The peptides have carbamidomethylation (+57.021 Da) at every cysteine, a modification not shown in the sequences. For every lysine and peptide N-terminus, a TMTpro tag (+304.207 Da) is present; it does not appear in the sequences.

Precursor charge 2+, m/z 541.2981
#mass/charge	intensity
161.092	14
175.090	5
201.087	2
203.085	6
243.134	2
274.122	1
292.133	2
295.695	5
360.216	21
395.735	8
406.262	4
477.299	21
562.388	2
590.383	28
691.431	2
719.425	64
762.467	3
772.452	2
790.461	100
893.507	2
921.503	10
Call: TAIEAMAA [0.99]
Chemical formula: C40[13C]7H81N9[15N]2O15S
Precursor mass error: +0.6 ppm
Cleavages seen: 6 of 7
Measured neutral mass: 1080.582 Da
Interpreted peaks: 161.09 y2 | 292.13 y3 | 406.26 b1 | 477.30 b2 | 590.38 b3 | 719.43 b4 | 790.46 b5 | 921.50 b6 | 274.12 y3-H2O | 772.45 b5-H2O | 562.39 a3 | 691.43 a4 | 762.47 a5 | 893.51 a6 | 175.09 AM-CO internal | 201.09 EA internal | 203.09 AM internal | 243.13 IE internal

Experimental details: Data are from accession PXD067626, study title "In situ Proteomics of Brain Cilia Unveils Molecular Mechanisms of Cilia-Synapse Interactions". Sample origin: Mus musculus. Sample details: extract: streptavidin-enriched biotinylated proteins; fraction: fraction 4. enzyme=trypsin. Fragmentation | HCD.